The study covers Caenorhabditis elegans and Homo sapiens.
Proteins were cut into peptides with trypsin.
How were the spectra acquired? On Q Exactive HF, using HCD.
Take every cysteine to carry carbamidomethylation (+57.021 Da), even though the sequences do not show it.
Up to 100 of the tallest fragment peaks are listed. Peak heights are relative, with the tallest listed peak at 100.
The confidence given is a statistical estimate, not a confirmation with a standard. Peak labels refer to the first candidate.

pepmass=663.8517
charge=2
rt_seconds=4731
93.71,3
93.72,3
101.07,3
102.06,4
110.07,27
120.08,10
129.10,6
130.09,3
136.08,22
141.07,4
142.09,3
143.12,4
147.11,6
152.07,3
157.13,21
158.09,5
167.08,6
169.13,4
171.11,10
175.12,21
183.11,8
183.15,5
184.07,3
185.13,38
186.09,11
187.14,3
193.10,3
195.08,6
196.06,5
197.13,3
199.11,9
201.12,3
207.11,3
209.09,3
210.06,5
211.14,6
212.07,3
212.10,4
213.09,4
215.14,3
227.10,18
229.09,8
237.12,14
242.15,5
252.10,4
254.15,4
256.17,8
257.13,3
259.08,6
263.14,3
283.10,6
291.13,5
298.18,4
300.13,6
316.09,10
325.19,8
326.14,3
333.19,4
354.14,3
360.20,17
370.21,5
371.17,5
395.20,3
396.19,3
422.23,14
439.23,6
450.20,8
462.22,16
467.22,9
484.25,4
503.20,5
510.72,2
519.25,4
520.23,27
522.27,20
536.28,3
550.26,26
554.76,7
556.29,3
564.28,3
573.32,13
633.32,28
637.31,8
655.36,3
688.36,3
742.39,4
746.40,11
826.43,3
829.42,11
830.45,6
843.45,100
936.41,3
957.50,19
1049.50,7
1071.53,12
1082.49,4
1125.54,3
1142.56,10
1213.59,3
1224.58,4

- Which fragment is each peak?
  y1 175.12, y3 360.20, y4 520.23, y5 633.32, y6 746.40, y7 843.45, y7++ 422.23, y8 957.50, y9 1071.53, y10 1142.56, y11 1213.59, b2 185.13, b3 256.17, b4 370.21, b5 484.25, y1-NH3 158.09, y4-NH3 503.20, y7-NH3 826.43, y10-NH3 1125.54, b5-NH3 467.22, b6-NH3 564.28, a2 157.13, int PL-CO 183.15, int AN 186.09, int PL 211.14, int NP 212.10, int NN 229.09, int AAN 257.13, int ANN 300.13, int NPL 325.19, int AANN 371.17, int NNPL 439.23, Q immonium 101.07

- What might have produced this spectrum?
  LAANNPLLCGQR
Confidence: almost certain, 99%
Likely interfering peptide: EM(ox)GYSSVYFAR, 2+, precursor 663.30. Ions: y4 556.29, y5 655.36, y6 742.39, y7 829.42, y9 1049.50